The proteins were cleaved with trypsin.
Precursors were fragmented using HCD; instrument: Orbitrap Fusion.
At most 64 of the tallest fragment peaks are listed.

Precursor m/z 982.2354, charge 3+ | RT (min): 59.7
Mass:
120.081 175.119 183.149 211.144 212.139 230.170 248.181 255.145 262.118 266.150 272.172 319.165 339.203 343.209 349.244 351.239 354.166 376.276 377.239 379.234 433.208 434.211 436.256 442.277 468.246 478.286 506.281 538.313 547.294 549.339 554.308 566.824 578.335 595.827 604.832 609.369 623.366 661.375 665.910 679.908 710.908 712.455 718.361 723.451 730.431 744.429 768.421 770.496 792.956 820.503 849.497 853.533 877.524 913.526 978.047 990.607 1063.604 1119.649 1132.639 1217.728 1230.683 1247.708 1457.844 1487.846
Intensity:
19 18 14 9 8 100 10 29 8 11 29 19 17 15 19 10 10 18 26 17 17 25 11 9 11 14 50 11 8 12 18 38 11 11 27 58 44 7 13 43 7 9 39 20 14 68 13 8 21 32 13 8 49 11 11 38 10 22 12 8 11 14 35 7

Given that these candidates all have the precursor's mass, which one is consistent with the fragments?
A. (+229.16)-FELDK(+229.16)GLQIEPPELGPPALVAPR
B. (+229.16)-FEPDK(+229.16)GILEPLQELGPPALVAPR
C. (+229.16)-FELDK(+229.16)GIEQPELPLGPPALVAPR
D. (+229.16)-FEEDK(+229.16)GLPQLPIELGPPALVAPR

Candidate B.

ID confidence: very strong, 99%
Labelled peaks: [(230.170, "tag ion"), (744.429, "b9++"), (609.369, "y6-NH3"), (506.281, "b2"), (877.524, "y9"), (623.366, "b7++"), (679.908, "b8++"), (718.361, "b4"), (990.607, "y10"), (566.824, "b6++"), (1457.844, "y14"), (820.503, "y8"), (255.145, "y2-NH3"), (272.172, "y2"), (377.239, "b1"), (1119.649, "y11"), (792.956, "b10++"), (723.451, "y7"), (120.081, "F immonium"), (349.244, "a1"), (175.119, "y1"), (339.203, "internal PLQ"), (379.234, "internal PPAL"), (343.209, "y3"), (1247.708, "y12"), (183.149, "internal PL-CO"), (478.286, "a2"), (849.497, "b11++"), (549.339, "internal PPALVA"), (1132.639, "b6"), (468.246, "internal EPLQ"), (1230.683, "y12-NH3"), (538.313, "b5++"), (978.047, "b13++"), (913.526, "b12++"), (266.150, "internal PPA"), (211.144, "internal PL"), (442.277, "y4"), (853.533, "internal PDK(+229.16)GIL"), (1487.846, "b9")]